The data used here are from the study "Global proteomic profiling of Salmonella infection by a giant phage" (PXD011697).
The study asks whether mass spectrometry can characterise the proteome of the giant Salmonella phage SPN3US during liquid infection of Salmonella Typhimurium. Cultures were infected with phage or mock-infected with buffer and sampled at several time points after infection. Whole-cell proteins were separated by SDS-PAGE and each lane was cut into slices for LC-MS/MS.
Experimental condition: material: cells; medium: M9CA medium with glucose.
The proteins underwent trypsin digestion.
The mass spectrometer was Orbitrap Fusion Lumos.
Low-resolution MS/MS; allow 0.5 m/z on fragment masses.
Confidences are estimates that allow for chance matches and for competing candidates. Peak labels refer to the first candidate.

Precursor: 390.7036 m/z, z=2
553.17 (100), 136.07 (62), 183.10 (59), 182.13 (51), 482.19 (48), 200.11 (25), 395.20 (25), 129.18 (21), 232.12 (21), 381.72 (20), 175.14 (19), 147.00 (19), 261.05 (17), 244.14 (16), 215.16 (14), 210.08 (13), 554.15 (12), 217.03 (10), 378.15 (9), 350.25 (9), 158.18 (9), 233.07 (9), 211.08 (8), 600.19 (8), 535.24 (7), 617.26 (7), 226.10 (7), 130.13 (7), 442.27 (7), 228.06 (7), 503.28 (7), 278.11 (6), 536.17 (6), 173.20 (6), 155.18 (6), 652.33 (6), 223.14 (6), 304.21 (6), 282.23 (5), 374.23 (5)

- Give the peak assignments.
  {"175.14": "y1 +R", "232.12": "y2 +G", "395.20": "y3 +Y", "482.19": "y4 +S", "553.17": "y5 +A", "652.33": "y6 +V", "228.06": "b2 +QV", "215.16": "y2-NH3", "378.15": "y3-NH3", "535.24": "y5-H2O", "210.08": "b2-H2O", "282.23": "b3-NH3", "200.11": "a2", "381.72": "precursor-H2O++", "136.07": "Y immonium", "554.15": "y5 isotope"}

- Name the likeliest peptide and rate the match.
  QVASYGR
P(correct): 99%

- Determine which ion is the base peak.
  Peak at m/z 553.17, assigned y5: the last 5 residues (ASYGR), charge 1+.

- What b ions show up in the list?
  b2.

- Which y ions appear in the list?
  y1, y2, y3, y4, y5 and y6.